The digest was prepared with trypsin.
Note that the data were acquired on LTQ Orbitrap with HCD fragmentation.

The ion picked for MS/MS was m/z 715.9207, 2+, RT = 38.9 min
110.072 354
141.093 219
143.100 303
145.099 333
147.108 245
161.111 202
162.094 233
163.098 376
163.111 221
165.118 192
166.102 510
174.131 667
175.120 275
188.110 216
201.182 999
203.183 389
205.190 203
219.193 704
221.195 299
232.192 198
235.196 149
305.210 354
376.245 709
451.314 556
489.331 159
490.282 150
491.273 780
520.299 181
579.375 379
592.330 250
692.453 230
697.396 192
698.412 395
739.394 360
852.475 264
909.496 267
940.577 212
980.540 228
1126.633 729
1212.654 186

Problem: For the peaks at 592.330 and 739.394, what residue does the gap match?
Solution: The gap is 147.064, which matches phenylalanine (F), residue mass 147.068.

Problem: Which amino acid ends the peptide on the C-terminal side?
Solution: K, that is, lysine.

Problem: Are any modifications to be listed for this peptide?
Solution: The answer is yes: an iTRAQ 8-plex tag on the N-terminus, deamidation on N2 and an iTRAQ 8-plex tag on K8.

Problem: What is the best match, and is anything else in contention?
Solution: (+304.21)-AN(+0.98)TFLGAK(+304.21) [0.99]

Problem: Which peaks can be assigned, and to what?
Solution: b2 at 491.273, b1 at 376.245, y1 at 451.314, y3 at 579.375, b4 at 739.394, tag ion at 305.210, b6 at 909.496, b5 at 852.475, b3 at 592.330, y4 at 692.453, b7 at 980.540, y6 at 940.577

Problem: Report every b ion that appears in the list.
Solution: b1, b2, b3, b4, b5, b6 and b7.

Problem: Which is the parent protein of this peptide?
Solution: Complement C4 (C4, P01030), residues 1172 to 1179 (shared; other genes: 1).